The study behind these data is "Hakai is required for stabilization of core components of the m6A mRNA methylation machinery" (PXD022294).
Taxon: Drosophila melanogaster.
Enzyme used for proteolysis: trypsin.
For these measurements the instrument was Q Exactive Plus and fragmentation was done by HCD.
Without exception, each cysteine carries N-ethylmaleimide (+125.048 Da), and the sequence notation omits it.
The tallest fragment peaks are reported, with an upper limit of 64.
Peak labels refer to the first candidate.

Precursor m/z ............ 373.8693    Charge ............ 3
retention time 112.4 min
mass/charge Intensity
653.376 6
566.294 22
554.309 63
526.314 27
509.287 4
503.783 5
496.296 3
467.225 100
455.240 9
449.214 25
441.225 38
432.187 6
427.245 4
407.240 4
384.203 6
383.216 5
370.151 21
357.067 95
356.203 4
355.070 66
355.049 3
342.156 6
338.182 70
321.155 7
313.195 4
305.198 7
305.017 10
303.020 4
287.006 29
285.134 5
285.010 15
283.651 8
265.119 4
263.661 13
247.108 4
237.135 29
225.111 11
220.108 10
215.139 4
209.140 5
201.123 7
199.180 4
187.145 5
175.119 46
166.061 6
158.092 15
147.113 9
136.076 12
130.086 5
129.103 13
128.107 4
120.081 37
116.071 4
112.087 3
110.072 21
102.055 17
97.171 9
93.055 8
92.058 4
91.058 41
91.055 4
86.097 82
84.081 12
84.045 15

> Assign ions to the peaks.
175.119 = y(1), 338.182 = y(2), 467.225 = y(3), 566.294 = y(4), 283.651 = y(4)^2, 237.135 = b(2), 384.203 = b(3), 441.225 = b(4), 554.309 = b(5), 653.376 = b(6), 158.092 = y(1)-NH3, 321.155 = y(2)-NH3, 449.214 = y(3)-H2O, 225.111 = y(3)-H2O^2, 209.140 = a(2), 526.314 = a(5), 285.134 = internal-HF, 342.156 = internal-HFG, 455.240 = internal-HFGL, 84.045 = E-H2O immonium, 86.097 = L/I immonium, 102.055 = E immonium, 110.072 = H immonium, 112.087 = R-NH3 immonium, 120.081 = F immonium, 136.076 = Y immonium

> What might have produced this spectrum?
VHFGLVEYR (0.99)

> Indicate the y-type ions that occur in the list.
y1, y2, y3 and y4.

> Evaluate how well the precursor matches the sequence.
The deviation from the calculated m/z of 373.8697 is -1.1 ppm.